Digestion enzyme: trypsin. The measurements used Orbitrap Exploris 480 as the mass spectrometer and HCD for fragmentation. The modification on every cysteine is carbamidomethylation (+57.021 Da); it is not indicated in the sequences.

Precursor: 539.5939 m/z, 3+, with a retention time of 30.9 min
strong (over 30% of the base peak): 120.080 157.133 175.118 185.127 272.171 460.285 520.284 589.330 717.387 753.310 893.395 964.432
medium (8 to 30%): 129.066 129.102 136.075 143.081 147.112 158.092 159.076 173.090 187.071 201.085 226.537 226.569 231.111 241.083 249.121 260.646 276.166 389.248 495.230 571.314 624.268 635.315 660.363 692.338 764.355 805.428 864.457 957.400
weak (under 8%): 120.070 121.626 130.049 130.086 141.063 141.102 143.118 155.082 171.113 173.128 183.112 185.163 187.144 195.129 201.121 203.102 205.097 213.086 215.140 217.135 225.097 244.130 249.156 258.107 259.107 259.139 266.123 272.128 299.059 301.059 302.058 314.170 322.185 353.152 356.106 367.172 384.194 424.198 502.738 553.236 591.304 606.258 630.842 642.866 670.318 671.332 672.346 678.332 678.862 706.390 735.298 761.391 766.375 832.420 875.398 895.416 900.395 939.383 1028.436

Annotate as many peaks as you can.
y1: 175.118
y2: 276.166
y3: 389.248
y3^2: 195.129
y4: 460.285
y5: 589.330
y6: 660.363
y7: 717.387
y8: 864.457
b2: 143.081
b4: 367.172
b5: 495.230
b6: 624.268
b7: 753.310
b8: 900.395
b9: 957.400
b10: 1028.436
y1-NH3: 158.092
y2-NH3: 259.139
y5-H2O: 571.314
y14-H2O^2: 764.355
b6-H2O: 606.258
b7-H2O: 735.298
b9-H2O: 939.383
internal GAE: 258.107
internal EAL: 314.170
imm F: 120.080

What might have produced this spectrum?
* AASHQEEFGAEALTR 99%

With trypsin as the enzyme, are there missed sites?
No.